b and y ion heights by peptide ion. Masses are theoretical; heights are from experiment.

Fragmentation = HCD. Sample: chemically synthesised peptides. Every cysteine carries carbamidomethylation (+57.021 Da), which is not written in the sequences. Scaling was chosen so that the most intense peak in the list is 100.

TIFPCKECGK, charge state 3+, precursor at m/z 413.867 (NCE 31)
[
- x: 147.113, ab: 10, id: y1
- x: 204.134, ab: 3, id: y2
- x: 215.139, ab: 15, id: b2
- x: 364.165, ab: 7, id: y3
- x: 391.170, ab: 9, id: y6(2+)
- x: 439.697, ab: 100, id: y7(2+)
- x: 493.208, ab: 5, id: y4
- x: 513.231, ab: 41, id: y8(2+)
- x: 621.302, ab: 11, id: y5
- x: 781.333, ab: 15, id: y6
- x: 878.386, ab: 13, id: y7
]

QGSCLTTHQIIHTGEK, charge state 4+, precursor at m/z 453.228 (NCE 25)
[
- x: 147.113, ab: 20, id: y1
- x: 273.119, ab: 13, id: b3
- x: 276.155, ab: 10, id: y2
- x: 286.145, ab: 7, id: y5(2+)
- x: 333.177, ab: 6, id: y3
- x: 354.861, ab: 6, id: y9(3+)
- x: 388.544, ab: 20, id: y10(3+)
- x: 422.226, ab: 100, id: y11(3+)
- x: 434.225, ab: 32, id: y4
- x: 459.921, ab: 81, id: y12(3+)
- x: 463.259, ab: 10, id: y8(2+)
- x: 513.265, ab: 34, id: y13(3+)
- x: 531.788, ab: 46, id: y9(2+)
- x: 542.275, ab: 30, id: y14(3+)
- x: 555.267, ab: 29, id: b15(3+)
- x: 561.282, ab: 20, id: y15(3+)
- x: 571.283, ab: 26, id: y5
- x: 582.312, ab: 33, id: y10(2+)
- x: 632.836, ab: 52, id: y11(2+)
- x: 684.367, ab: 6, id: y6
- x: 689.378, ab: 26, id: y12(2+)
- x: 925.510, ab: 6, id: y8
]

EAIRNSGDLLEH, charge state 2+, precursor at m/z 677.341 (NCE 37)
[
- x: 156.077, ab: 100, id: y1
- x: 201.087, ab: 3, id: b2
- x: 285.119, ab: 15, id: y2
- x: 314.171, ab: 1, id: b3
- x: 398.203, ab: 4, id: y3
- x: 422.201, ab: 1, id: b8(2+)
- x: 470.272, ab: 4, id: b4
- x: 478.743, ab: 1, id: b9(2+)
- x: 511.287, ab: 3, id: y4
- x: 584.315, ab: 2, id: b5
- x: 612.820, ab: 1, id: y11(2+)
- x: 626.314, ab: 1, id: y5
- x: 671.347, ab: 1, id: b6
- x: 683.336, ab: 1, id: y6
- x: 728.369, ab: 2, id: b7
- x: 770.368, ab: 1, id: y7
- x: 843.396, ab: 77, id: b8
- x: 884.411, ab: 1, id: y8
- x: 956.480, ab: 29, id: b9
- x: 1040.512, ab: 1, id: y9
- x: 1069.564, ab: 15, id: b10
- x: 1153.596, ab: 2, id: y10
- x: 1198.606, ab: 23, id: b11
]

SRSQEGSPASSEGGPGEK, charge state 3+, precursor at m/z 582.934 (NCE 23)
[
- x: 147.113, ab: 4, id: y1
- x: 366.667, ab: 6, id: b7(2+)
- x: 380.677, ab: 7, id: y8(2+)
- x: 415.194, ab: 14, id: b8(2+)
- x: 424.193, ab: 9, id: y9(2+)
- x: 450.712, ab: 22, id: b9(2+)
- x: 487.251, ab: 4, id: y5
- x: 494.228, ab: 11, id: b10(2+)
- x: 508.238, ab: 100, id: y11(2+)
- x: 537.744, ab: 5, id: b11(2+)
- x: 544.273, ab: 23, id: y6
- x: 551.754, ab: 7, id: y12(2+)
- x: 588.274, ab: 6, id: b5
- x: 602.265, ab: 8, id: b12(2+)
- x: 630.776, ab: 4, id: b13(2+)
- x: 645.295, ab: 4, id: b6
- x: 673.315, ab: 16, id: y7
- x: 732.327, ab: 61, id: b7
- x: 760.347, ab: 20, id: y8
- x: 847.379, ab: 29, id: y9
- x: 900.417, ab: 6, id: b9
- x: 918.416, ab: 7, id: y10
- x: 1015.469, ab: 14, id: y11
]

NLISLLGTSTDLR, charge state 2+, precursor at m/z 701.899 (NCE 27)
[
- x: 175.119, ab: 2, id: y1
- x: 228.134, ab: 42, id: b2
- x: 288.203, ab: 16, id: y2
- x: 341.218, ab: 38, id: b3
- x: 403.230, ab: 2, id: y3
- x: 428.250, ab: 12, id: b4
- x: 431.735, ab: 1, id: y8(2+)
- x: 488.277, ab: 2, id: y9(2+)
- x: 504.278, ab: 4, id: y4
- x: 541.334, ab: 11, id: b5
- x: 588.335, ab: 3, id: y11(2+)
- x: 591.310, ab: 10, id: y5
- x: 654.419, ab: 9, id: b6
- x: 692.357, ab: 16, id: y6
- x: 711.440, ab: 1, id: b7
- x: 749.379, ab: 100, id: y7
- x: 812.488, ab: 1, id: b8
- x: 862.463, ab: 51, id: y8
- x: 975.547, ab: 19, id: y9
- x: 1062.579, ab: 85, id: y10
- x: 1175.663, ab: 31, id: y11
]

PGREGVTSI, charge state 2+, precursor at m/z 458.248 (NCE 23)
[
- x: 132.102, ab: 38, id: y1
- x: 219.134, ab: 87, id: y2
- x: 298.661, ab: 13, id: b6(2+)
- x: 311.183, ab: 3, id: b3
- x: 320.182, ab: 21, id: y3
- x: 349.185, ab: 57, id: b7(2+)
- x: 392.701, ab: 100, id: b8(2+)
- x: 497.247, ab: 3, id: b5
- x: 596.315, ab: 68, id: b6
- x: 697.363, ab: 88, id: b7
- x: 784.395, ab: 56, id: b8
- x: 818.437, ab: 18, id: y8
]

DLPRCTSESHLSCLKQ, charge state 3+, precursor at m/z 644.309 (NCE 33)
[
- x: 147.076, ab: 100, id: y1
- x: 229.118, ab: 8, id: b2
- x: 275.171, ab: 29, id: y2
- x: 388.255, ab: 6, id: y3
- x: 443.234, ab: 12, id: y7(2+)
- x: 482.272, ab: 2, id: b4
- x: 486.750, ab: 9, id: y8(2+)
- x: 548.286, ab: 5, id: y4
- x: 592.262, ab: 63, id: b10(2+)
- x: 635.318, ab: 33, id: y5
- x: 648.804, ab: 40, id: b11(2+)
- x: 692.320, ab: 40, id: b12(2+)
- x: 743.350, ab: 3, id: b6
- x: 748.402, ab: 16, id: y6
- x: 772.335, ab: 41, id: b13(2+)
- x: 828.877, ab: 22, id: b14(2+)
- x: 830.383, ab: 4, id: b7
- x: 851.904, ab: 10, id: y14(2+)
- x: 885.461, ab: 4, id: y7
- x: 892.925, ab: 16, id: b15(2+)
- x: 959.425, ab: 22, id: b8
- x: 972.493, ab: 2, id: y8
- x: 1046.457, ab: 36, id: b9
- x: 1183.516, ab: 8, id: b10
]